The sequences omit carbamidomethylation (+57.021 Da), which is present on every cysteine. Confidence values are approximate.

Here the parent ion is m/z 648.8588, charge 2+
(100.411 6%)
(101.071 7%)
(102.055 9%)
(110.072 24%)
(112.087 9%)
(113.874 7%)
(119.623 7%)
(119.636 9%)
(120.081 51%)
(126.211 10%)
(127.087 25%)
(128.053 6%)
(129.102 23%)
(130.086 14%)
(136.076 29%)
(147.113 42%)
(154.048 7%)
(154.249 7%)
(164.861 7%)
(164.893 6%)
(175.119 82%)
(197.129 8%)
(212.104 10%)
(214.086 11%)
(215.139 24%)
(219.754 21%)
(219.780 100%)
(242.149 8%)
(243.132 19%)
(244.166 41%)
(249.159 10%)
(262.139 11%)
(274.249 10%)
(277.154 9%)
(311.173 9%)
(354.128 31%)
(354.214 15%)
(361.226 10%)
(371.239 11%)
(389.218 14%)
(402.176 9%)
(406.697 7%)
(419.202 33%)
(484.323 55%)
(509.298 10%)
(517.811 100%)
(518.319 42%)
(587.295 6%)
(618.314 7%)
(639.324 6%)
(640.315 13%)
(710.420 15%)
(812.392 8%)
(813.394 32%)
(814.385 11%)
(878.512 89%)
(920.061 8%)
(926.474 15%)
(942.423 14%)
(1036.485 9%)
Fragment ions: 102.06 imm E | 112.09 imm R-NH3 | 120.08 imm F | 175.12 y1 | 197.13 int(PV) | 354.21 y3-NH3 | 371.24 y3 | 402.18 b3-NH3 | 419.20 b3 | 484.32 y4 | 509.30 y9-NH3²⁺ | 517.81 y9²⁺ | 587.30 b5 | 710.42 y6 | 813.39 b7 | 878.51 y8 | 926.47 b8
Top candidate: FDRPAPEIPVR
Reliability: secure
Not ruled out: n/a
Mods: none | Mass error: +3.4 ppm | Explained intensity: 44% | Cleavages seen: 6 of 10 | Measured neutral mass: 1295.703 Da | Order not shown by the fragments: F1-D2, P4-A5, P6-E7, P9-V10

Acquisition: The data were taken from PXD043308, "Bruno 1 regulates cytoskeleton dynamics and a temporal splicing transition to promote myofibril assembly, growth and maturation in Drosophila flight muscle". Organism(s): Drosophila melanogaster. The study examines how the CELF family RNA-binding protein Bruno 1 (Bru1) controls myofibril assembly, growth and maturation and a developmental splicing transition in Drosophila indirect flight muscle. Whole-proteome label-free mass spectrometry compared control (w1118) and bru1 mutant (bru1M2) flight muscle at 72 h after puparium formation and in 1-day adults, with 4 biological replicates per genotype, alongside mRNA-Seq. Recorded for this sample: material: flight muscle. Digestion of the proteins employed trypsin. How were the spectra acquired? On Q Exactive HF, using HCD.